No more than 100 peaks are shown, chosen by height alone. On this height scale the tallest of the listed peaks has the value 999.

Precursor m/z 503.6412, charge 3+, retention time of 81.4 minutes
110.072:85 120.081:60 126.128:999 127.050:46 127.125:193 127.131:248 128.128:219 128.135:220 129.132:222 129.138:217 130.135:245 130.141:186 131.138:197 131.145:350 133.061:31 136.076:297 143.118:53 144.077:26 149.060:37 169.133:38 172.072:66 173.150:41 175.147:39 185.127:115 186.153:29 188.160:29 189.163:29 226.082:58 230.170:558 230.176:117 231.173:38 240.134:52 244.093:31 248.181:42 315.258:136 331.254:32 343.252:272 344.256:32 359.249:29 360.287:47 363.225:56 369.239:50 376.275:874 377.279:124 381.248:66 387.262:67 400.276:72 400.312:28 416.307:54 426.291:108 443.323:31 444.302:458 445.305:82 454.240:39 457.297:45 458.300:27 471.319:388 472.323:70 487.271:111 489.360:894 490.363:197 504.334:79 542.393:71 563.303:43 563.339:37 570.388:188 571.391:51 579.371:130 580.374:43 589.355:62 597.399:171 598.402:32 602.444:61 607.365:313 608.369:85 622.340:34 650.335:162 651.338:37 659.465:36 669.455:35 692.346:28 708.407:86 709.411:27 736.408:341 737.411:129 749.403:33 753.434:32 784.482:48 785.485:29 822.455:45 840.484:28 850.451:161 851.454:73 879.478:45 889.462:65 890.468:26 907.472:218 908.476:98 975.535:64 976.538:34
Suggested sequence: [+229.1629]-LTYENGLLK[+229.1629]
Conf.: near certain, 99%
Mods: a TMT 6/10/11-plex tag on the N-terminus and a TMT 6/10/11-plex tag on K9
Formula: C64[13C]8H119N13[15N]2O19
Cleavages seen: 8 of 8
Organism: Homo sapiens
Observed mass: 1507.902 Da
Residues the ladder does not order: none
Assigned peaks:
376.275,y1
489.360,y2
602.444,y3
659.465,y4
343.252,b1
444.302,b2
607.365,b3
736.408,b4
850.451,b5
907.472,b6
359.249,y1-NH3
426.291,b2-H2O
589.355,b3-H2O
889.462,b6-H2O
315.258,a1
416.307,a2
579.371,a3
822.455,a5
879.478,a6
144.077,internal NG-CO
172.072,internal NG
226.082,internal EN-H2O
244.093,internal EN
136.076,immonium Y
230.170,tag ion
126.128,reporter ion
127.125,reporter ion
127.131,reporter ion
128.128,reporter ion
128.135,reporter ion
129.132,reporter ion
129.138,reporter ion
130.135,reporter ion
130.141,reporter ion
131.138,reporter ion
131.145,reporter ion
231.173,tag ion iso1
344.256,b1 iso1
377.279,y1 iso1
445.305,b2 iso1
490.363,y2 iso1
580.374,a3 iso1
608.369,b3 iso1
737.411,b4 iso1
851.454,b5 iso1
890.468,b6-H2O iso1
908.476,b6 iso1

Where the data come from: The biological source of the sample is Homo sapiens. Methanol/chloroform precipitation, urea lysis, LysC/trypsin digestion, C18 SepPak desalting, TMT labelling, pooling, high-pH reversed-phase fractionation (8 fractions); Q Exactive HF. The sample: run type: fraction series; material: cells; fraction: 5. The proteins were cleaved with trypsin. Instrument: Q Exactive HF, HCD.